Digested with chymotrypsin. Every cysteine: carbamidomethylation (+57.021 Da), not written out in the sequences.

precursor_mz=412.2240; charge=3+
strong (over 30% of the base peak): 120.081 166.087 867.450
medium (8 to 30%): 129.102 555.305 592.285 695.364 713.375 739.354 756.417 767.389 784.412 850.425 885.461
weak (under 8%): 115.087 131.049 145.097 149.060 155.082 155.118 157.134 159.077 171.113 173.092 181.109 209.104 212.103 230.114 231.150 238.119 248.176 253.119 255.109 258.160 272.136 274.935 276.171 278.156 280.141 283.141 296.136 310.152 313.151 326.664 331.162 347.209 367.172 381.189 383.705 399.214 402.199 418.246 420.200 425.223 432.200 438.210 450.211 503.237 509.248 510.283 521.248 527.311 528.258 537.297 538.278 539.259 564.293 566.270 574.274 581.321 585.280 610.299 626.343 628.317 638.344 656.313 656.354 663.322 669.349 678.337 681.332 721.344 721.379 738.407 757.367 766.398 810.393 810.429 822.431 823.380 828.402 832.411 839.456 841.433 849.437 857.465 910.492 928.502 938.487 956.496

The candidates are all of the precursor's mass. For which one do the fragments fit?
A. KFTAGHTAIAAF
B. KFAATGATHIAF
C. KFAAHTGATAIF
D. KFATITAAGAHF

Option C. For the b and y ions, the match counts are 2 for A, 5 for B, 11 for C and 3 for D.

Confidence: high
Peak annotations:
166.087 y1
276.171 b2
347.209 b3
418.246 b4
555.305 b5
278.156 b5²⁺
656.354 b6
713.375 b7
784.412 b8
885.461 b9
956.496 b10
258.160 b2-H2O
537.297 b5-H2O
538.278 b5-NH3
638.344 b6-H2O
695.364 b7-H2O
766.398 b8-H2O
767.389 b8-NH3
383.705 b8-H2O²⁺
867.450 b9-H2O
938.487 b10-H2O
248.176 a2
527.311 a5
756.417 a8
857.465 a9
928.502 a10
145.097 internal AT-CO
155.082 internal AT-H2O
159.077 internal TG
173.092 internal AT
181.109 internal AH-CO
209.104 internal AH
212.103 internal TGA-H2O
230.114 internal TGA
280.141 internal AAH
296.136 internal HTG
310.152 internal AHT
331.162 internal TGAT
367.172 internal AHTG
381.189 internal AAHT
120.081 immonium F